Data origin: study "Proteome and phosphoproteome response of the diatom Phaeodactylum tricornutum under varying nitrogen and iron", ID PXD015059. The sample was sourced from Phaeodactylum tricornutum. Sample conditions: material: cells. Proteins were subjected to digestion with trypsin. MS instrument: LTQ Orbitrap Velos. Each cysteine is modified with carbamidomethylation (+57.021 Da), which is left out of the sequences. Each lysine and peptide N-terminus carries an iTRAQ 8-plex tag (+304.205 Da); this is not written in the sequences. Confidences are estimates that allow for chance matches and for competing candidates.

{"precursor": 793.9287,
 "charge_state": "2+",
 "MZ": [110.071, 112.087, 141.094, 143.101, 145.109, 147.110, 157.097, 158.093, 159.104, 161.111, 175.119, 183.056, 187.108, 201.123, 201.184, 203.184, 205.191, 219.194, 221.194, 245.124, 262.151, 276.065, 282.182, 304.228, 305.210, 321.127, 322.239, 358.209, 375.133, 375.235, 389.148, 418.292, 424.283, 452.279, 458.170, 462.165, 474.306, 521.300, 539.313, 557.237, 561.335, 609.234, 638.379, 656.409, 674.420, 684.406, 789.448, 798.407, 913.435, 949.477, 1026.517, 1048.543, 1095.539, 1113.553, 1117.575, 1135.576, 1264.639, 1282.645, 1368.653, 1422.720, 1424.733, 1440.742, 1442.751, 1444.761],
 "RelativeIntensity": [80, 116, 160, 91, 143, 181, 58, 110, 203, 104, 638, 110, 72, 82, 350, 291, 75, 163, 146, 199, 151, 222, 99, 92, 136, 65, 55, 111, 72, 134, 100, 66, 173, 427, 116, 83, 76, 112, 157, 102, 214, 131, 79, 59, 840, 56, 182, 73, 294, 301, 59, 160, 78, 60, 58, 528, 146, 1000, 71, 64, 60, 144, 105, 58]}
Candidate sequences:
- FSVCDISVISR (0.99)
PTMs: only the fixed ones; Molecular formula: C62[13C]7H115N18[15N]O21S; Precursor mass error: -0.8 ppm; Intensity explained: 57%; Bond coverage: 10 of 10; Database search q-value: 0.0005
Fragment assignments: {"112.087": "imm R-NH3", "158.093": "y1-NH3", "175.119": "y1", "187.108": "internal-SV", "201.123": "internal-IS", "245.124": "y2-NH3", "262.151": "y2", "276.065": "internal-CD", "305.210": "whole tag", "358.209": "y3-NH3", "375.133": "internal-VCD", "375.235": "y3", "389.148": "internal-CDI", "424.283": "a1", "452.279": "b1", "462.165": "internal-SVCD", "474.306": "y4", "521.300": "b2-H2O", "539.313": "b2", "561.335": "y5", "638.379": "b3", "656.409": "y6-H2O", "674.420": "y6", "789.448": "y7", "798.407": "b4", "913.435": "b5", "949.477": "y8", "1026.517": "b6", "1048.543": "y9", "1095.539": "b7-H2O", "1113.553": "b7", "1117.575": "y10-H2O", "1135.576": "y10"}